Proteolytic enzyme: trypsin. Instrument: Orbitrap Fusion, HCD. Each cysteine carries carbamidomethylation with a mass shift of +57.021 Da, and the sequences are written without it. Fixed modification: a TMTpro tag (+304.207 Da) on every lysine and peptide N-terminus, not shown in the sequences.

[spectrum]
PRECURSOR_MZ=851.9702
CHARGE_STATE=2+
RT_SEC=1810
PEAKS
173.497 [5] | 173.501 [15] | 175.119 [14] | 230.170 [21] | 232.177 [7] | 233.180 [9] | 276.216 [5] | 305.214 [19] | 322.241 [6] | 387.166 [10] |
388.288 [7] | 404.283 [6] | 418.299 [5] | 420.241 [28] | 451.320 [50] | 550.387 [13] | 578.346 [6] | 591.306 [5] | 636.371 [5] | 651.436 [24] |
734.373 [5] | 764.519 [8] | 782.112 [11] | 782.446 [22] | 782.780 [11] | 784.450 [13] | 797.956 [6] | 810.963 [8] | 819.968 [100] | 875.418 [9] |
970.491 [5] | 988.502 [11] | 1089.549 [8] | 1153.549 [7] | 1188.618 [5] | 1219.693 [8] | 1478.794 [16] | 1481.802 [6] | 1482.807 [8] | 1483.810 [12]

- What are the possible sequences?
  DGGGM(ox)NSITVK [high]

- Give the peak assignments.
  305.214 (whole tag), 420.241 (b1), 451.320 (y1), 550.387 (y2), 591.306 (b4), 651.436 (y3), 764.519 (y4), 819.968 (parent-CH4SO²⁺), 875.418 (b7-CH4SO), 988.502 (b8-CH4SO), 1089.549 (b9-CH4SO), 1153.549 (b9), 1188.618 (b10-CH4SO), 1219.693 (y10-CH4SO)